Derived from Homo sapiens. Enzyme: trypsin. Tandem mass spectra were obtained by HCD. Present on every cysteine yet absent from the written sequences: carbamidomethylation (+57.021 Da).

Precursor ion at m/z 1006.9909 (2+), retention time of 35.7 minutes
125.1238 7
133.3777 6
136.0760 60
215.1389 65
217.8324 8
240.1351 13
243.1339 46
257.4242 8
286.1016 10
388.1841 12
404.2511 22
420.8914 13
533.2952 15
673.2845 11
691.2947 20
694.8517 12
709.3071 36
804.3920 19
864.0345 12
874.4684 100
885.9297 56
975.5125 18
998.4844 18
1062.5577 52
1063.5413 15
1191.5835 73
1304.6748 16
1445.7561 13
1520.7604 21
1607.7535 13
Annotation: y3+ +KEK = 404.2511, y4+ +E = 533.2952, y7+ +PML = 874.4684, y8+ +T = 975.5125, y9+ +S = 1062.5577, y10+ +E = 1191.5835, y11+ +L = 1304.6748, y13+ +DT = 1520.7604, y14+ +S = 1607.7535, y14++ = 804.3920, y15++ +Y = 885.9297, b2+ +EI = 243.1339, b6+ = 709.3071, y12-NH3++ = 694.8517, b3-H2O+ = 388.1841, b6-H2O+ = 691.2947, a2+ = 215.1389, p-NH3++ = 998.4844, imm. Y = 136.0760
Proposed peptide: EIYSDTLESTPMLEKEK
Conf.: near certain, 99%
Formula: C87H141N19O33S
Theoretical neutral mass: 2011.9660 Da
Explained intensity: 85%
Bond coverage: 10 of 16
Source protein: Inositol polyphosphate-5-phosphatase A (INPP5A, Q14642)
Position in protein: 134-150